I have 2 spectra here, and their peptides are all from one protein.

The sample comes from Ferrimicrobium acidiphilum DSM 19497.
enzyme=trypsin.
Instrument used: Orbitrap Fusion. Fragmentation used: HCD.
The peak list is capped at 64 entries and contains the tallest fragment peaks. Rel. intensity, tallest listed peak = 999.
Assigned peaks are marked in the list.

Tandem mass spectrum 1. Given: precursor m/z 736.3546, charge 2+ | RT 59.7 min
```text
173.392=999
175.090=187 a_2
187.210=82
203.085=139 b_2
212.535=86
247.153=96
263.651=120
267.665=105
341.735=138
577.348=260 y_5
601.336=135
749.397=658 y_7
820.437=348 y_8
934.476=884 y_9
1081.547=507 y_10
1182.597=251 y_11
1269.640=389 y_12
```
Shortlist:
* AMSTFNAGDAAFLR	0.99

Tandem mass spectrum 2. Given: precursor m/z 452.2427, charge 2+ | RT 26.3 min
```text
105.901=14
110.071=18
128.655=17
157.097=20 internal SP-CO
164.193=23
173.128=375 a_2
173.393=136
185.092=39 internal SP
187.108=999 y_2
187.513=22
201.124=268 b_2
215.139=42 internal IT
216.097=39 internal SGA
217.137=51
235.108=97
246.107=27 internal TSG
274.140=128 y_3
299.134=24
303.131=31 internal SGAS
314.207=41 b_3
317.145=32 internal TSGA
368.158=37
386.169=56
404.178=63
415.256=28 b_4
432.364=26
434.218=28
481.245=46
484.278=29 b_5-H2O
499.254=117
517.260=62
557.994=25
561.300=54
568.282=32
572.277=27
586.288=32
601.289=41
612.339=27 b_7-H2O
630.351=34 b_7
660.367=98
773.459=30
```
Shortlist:
* SLITSGASPA	0.99

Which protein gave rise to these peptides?
Putative ABC transporter-binding protein (FEAC_27220, A0A0D8FQH5).

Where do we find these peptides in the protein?
SLITSGASPA (255-264), AMSTFNAGDAAFLR (274-287).

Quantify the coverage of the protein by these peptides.
The covered part amounts to 24 of 445 residues (5%).